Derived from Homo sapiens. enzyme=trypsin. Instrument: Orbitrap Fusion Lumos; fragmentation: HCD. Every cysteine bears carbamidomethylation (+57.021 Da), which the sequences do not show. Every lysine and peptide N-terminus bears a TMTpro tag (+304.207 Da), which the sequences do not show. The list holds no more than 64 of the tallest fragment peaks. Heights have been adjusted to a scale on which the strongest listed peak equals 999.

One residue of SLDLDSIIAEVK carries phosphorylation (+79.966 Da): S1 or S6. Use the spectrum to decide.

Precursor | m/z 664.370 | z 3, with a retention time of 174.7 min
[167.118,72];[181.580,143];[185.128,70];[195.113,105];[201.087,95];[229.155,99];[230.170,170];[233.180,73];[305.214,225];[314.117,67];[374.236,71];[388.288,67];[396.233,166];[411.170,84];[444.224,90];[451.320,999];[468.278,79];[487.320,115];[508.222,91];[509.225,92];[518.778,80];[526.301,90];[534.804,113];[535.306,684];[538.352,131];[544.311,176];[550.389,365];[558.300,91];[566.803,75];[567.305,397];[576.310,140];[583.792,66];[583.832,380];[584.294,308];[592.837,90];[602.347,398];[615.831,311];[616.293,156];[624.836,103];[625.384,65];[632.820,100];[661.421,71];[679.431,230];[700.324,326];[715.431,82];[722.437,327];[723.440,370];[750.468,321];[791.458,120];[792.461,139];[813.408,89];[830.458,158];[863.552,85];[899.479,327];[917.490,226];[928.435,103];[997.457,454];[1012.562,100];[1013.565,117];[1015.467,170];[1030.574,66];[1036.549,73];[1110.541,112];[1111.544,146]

The modification resides on S1; written in full, S[+79.9663]LDLDSIIAEVK. Take b3 at 700.324, b4 at 813.408 and b5 at 928.435: this evidence fits S1 and not S6.

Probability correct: 99%
Matched peaks:
305.214  tag ion
451.320  y1
487.320  b2-H3PO4
550.389  y2
602.347  b3-H3PO4
661.421  y3-H2O
679.431  y3
700.324  b3
715.431  b4-H3PO4
750.468  y4
813.408  b4
830.458  b5-H3PO4
863.552  y5
917.490  b6-H3PO4
928.435  b5
997.457  b6-H2O
1015.467  b6
1030.574  b7-H3PO4
1110.541  b7-H2O
1111.544  b7-H2O isotope